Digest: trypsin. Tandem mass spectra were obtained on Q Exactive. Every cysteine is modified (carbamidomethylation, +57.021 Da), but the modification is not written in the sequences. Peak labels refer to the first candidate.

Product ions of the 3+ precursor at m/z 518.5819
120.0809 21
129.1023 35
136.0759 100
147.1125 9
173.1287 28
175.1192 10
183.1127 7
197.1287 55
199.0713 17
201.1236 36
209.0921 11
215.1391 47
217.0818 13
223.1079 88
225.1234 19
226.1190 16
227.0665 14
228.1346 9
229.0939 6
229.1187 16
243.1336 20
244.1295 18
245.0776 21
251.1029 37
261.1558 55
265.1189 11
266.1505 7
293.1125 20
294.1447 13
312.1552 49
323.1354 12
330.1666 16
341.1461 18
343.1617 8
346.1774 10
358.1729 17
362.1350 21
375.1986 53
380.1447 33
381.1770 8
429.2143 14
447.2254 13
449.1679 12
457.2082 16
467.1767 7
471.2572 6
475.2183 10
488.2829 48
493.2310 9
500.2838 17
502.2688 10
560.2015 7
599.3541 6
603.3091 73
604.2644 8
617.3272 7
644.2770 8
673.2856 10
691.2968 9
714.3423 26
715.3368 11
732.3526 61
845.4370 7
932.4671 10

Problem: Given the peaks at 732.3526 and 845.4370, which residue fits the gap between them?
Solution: Measured gap 113.0844 versus residue mass 113.0841: a match to leucine or isoleucine (L/I).

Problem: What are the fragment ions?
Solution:
  129.10 y1-H2O
  136.08 imm(Y)
  147.11 y1
  173.13 int LS-CO
  183.11 int LS-H2O
  199.07 int ES-H2O
  201.12 int LS
  215.14 a2
  217.08 int ES
  223.11 int SY-CO
  225.12 b2-H2O
  227.07 int ED-H2O
  228.13 int LN
  229.09 int NN
  229.12 int DL
  243.13 b2
  244.13 y2-NH3
  245.08 int ED
  251.10 int SY
  261.16 y2
  265.12 int YE-CO
  293.11 int YE
  312.16 b3-H2O
  330.17 b3
  343.16 int DLN
  358.17 y3-NH3
  362.14 int SYE-H2O
  375.20 y3
  380.14 int SYE
  467.18 int SYES
  471.26 y4-NH3
  475.22 b4-H2O
  488.28 y4
  493.23 b4
  603.31 y5
  604.26 b5-H2O
  691.30 b6-H2O
  714.34 y6-H2O
  732.35 y6
  845.44 y7
  932.47 y8

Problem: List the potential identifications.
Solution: ELSYESLEDLNNK (0.99)

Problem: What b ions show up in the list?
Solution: b2, b3 and b4.

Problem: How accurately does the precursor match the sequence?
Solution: m/z (calc) = 518.5825; error = -1.2 ppm.